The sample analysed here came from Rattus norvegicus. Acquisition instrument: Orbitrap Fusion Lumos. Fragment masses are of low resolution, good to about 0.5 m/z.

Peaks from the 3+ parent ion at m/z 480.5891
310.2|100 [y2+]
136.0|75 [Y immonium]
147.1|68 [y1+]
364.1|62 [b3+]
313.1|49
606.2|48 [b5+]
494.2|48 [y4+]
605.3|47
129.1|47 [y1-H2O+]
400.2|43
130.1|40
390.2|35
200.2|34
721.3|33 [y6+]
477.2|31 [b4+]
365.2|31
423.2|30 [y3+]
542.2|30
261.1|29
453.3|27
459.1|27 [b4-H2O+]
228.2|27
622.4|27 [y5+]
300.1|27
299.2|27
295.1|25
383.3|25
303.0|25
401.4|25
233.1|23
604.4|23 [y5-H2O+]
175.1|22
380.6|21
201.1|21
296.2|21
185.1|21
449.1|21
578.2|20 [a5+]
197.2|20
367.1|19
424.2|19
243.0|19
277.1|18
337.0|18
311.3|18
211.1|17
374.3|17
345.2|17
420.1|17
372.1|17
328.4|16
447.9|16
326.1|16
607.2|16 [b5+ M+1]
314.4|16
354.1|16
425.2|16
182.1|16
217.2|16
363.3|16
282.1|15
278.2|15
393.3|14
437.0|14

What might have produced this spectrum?
SEM(ox)LEIVQAIYK (99%)

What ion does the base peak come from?
The annotation at m/z 310.2 is y2+, which stands for the last 2 residues (YK), charge 1+.

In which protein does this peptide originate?
Hippocalcin-like protein 1 (Hpcal1, P62749), residues 119 to 130.